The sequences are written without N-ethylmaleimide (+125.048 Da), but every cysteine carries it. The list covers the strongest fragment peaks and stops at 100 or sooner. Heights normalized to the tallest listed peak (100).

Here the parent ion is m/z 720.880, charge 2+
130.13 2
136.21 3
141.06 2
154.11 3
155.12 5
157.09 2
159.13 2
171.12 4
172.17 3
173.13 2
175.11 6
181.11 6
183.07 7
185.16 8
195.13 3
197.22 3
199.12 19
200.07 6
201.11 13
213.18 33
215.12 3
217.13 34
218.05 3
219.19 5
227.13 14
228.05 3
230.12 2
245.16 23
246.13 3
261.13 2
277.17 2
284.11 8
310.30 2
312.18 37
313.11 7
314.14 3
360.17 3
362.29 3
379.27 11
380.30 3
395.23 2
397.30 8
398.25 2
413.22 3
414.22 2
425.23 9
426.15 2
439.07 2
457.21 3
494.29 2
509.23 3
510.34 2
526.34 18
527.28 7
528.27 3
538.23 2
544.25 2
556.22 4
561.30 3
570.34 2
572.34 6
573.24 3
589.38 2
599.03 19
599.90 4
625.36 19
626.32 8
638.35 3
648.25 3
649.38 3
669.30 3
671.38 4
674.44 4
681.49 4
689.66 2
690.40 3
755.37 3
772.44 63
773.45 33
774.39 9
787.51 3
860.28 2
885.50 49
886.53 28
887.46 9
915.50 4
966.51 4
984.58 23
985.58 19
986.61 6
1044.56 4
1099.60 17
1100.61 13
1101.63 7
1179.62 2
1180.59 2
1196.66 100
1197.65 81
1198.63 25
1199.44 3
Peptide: [+42.0106]-TTPDVIFVFGFR [0.80]
Peak identities: 175.11: y1; 379.27: y3; 526.34: y4; 625.36: y5; 772.44: y6; 885.50: y7; 984.58: y8; 1099.60: y9; 1196.66: y10; 599.03: y10^2; 649.38: y11^2; 245.16: b2; 457.21: b4; 556.22: b5; 669.30: b6; 915.50: b8; 157.09: y1-18; 362.29: y3-17; 509.23: y4-17; 755.37: y6-17; 1179.62: y10-17; 227.13: b2-18; 538.23: b5-18; 1044.56: b9-18; 217.13: a2; 380.30: y3 13C; 527.28: y4 13C; 626.32: y5 13C; 773.45: y6 13C; 886.53: y7 13C; 985.58: y8 13C; 1100.61: y9 13C; 1197.65: y10 13C

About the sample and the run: Species listed for the study: Homo sapiens and Mus musculus. Sample conditions: extract: in-gel tryptic digest. Proteins were cut into peptides with trypsin. Instrument = Orbitrap Fusion Lumos; fragmentation = HCD. MS2 resolution: low (0.5 m/z tolerance).